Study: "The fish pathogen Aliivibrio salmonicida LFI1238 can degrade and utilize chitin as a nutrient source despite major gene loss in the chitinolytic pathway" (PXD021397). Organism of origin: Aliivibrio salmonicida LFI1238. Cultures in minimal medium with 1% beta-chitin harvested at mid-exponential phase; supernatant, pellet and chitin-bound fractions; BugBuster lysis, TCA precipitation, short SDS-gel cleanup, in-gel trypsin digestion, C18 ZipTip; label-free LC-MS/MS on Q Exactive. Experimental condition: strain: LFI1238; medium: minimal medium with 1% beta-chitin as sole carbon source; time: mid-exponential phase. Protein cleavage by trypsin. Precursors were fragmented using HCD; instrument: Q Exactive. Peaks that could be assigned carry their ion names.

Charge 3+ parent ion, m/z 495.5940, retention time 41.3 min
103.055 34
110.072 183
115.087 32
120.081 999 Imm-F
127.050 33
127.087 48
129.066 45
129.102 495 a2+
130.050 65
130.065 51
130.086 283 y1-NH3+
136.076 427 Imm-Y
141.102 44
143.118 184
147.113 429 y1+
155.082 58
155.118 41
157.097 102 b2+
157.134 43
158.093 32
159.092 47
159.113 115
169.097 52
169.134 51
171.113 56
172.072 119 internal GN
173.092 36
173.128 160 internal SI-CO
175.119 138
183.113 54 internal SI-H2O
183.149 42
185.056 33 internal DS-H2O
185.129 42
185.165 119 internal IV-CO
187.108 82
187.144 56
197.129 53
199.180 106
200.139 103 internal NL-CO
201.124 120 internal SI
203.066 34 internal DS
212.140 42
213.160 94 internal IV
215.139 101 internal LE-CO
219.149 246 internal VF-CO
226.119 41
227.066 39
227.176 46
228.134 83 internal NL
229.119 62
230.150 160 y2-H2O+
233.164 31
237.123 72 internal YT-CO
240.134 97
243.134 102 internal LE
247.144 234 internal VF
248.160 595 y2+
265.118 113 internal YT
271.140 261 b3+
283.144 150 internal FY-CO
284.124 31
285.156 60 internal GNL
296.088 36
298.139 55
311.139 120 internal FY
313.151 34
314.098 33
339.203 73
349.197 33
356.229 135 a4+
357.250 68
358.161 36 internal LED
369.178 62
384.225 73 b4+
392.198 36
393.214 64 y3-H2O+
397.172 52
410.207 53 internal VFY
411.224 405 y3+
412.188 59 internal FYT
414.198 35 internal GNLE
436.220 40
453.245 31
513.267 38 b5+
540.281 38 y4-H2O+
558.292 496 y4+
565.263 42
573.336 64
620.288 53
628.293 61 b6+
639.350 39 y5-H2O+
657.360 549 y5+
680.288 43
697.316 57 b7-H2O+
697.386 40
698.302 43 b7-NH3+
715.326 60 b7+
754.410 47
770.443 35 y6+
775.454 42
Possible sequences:
1. VGNLEDSIVFYTK: 99%
PTMs: none
Explained intensity: 73%
Source protein: Lactoylglutathione lyase (gloA, B6ENQ6)
Protein positions: 13-25
Protein's organism: Aliivibrio salmonicida